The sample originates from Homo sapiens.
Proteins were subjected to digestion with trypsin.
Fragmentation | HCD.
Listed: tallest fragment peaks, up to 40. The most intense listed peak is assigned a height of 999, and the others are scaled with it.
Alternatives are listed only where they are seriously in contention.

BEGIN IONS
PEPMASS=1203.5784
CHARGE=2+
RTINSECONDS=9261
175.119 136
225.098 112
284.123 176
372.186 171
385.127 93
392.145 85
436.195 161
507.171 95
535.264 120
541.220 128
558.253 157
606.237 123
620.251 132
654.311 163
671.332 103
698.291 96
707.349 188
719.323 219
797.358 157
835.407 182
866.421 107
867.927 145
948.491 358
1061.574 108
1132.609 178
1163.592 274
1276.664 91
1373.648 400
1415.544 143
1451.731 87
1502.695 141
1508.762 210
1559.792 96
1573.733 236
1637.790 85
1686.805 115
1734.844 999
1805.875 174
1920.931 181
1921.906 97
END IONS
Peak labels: 1734.844: y16; 948.491: y8; 1508.762: y14; 707.349: y6; 835.407: y7; 1132.609: y10; 284.123: int DAP; 1805.875: y17; 372.186: b4; 654.311: b7-NH3; 436.195: y3; 867.927: y16^2; 175.119: y1; 535.264: y4; 1061.574: y9; 671.332: b7; 1451.731: y13; 1637.790: y15
Possible peptides: {"ISGNLDAPEGGFDAILQTAVC[+57.0215]TR isolated at M+1": "85%"}
Modifications: carbamidomethylation on C21
Molecular formula: C102H165N29O36S
Theoretical neutral mass: 2404.1693 Da
Explained intensity: 53%
Protein match: Integrin beta-4 (ITGB4, P16144)
Protein positions: 225-247
Order not shown by the fragments: I1-N4, L5-D6, G11-D13, T18-A19, C21-T22
Looks chimeric with: IDFEDVIAEPEGTHSFDGIWK (2+, m/z 1203.07): 620.251: b5; 719.323: b6; 1373.648: y12; 1502.695: y13; 1573.733: y14; 1686.805: y15